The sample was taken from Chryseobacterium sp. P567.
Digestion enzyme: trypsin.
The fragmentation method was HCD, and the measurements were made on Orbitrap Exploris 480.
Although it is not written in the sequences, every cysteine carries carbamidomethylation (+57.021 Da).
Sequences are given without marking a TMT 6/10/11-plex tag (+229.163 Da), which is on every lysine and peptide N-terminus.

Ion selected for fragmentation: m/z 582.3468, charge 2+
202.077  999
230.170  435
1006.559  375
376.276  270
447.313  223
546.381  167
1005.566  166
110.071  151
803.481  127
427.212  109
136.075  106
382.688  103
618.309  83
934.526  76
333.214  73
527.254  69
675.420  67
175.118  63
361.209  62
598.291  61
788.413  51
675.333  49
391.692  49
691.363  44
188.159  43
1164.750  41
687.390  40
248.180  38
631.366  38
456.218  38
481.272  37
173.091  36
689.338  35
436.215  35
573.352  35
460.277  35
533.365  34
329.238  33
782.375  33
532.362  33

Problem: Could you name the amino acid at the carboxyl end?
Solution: Lysine, i.e. K.

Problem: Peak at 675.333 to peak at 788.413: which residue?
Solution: The residue mass of leucine or isoleucine (L/I) is 113.084, which matches the gap of 113.080.

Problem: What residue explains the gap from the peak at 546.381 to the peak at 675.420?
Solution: gap=129.039; residue=glutamate (E); residue mass=129.043

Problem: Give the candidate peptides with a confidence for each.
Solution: MGAEGIK (prob. 0.95)

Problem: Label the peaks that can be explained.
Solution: 230.170 whole tag, 333.214 a1, 361.209 b1, 376.276 y1, 546.381 y3, 618.309 b4, 675.333 b5, 675.420 y4, 788.413 b6, 803.481 y6

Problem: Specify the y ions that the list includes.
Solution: y1, y3, y4 and y6.

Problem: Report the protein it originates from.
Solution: Small ribosomal subunit protein uS3 (rpsC, A0A1Z3W7F5, Chryseobacterium indologenes), residues 143 to 149; number of other genes with the same peptide: 1.